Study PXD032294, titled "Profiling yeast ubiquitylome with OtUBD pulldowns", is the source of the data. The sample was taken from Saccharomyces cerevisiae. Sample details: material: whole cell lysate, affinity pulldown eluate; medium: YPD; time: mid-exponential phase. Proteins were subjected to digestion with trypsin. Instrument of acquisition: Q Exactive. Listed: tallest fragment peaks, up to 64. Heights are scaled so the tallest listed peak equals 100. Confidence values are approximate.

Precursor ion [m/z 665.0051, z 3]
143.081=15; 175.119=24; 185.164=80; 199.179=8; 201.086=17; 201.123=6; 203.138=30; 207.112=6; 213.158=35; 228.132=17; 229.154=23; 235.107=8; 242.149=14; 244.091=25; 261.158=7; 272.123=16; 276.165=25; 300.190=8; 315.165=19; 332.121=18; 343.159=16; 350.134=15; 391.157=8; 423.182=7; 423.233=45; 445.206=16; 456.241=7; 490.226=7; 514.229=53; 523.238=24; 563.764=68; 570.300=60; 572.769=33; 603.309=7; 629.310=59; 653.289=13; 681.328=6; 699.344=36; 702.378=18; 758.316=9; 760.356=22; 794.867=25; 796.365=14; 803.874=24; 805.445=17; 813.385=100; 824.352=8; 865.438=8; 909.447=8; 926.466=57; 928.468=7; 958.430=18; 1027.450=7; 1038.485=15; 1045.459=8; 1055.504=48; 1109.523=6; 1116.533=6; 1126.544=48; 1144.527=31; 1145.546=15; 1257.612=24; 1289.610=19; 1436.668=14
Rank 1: RDHYGESISVLFDSLAAL
Match confidence: 0.99
Mods: none; Molecular formula: C89H137N23O29; Monoisotopic mass: 1991.9953 Da; Share of listed intensity explained: 33%; Cleavages seen: 8 of 17; Protein: Ribose-phosphate pyrophosphokinase 1 (PRS1, P32895); Location: 410-427; Neutral mass: 1991.993 Da; Stretches of unproven order: R1-E6, S7-I8, F12-D13, L15-A16, A17-L18
Peak identities:
y2: 203.138
int(ISV): 300.190
int(YGE-18): 332.121
int(YGE): 350.134
b9-18^2: 514.229
b9^2: 523.238
b10-18^2: 563.764
b10^2: 572.769
b11^2: 629.310
b6: 758.316
b13^2: 760.356
b14-18^2: 794.867
b14^2: 803.874
b8: 958.430
b9-18: 1027.450
b9: 1045.459
a10: 1116.533
b10: 1144.527
b11: 1257.612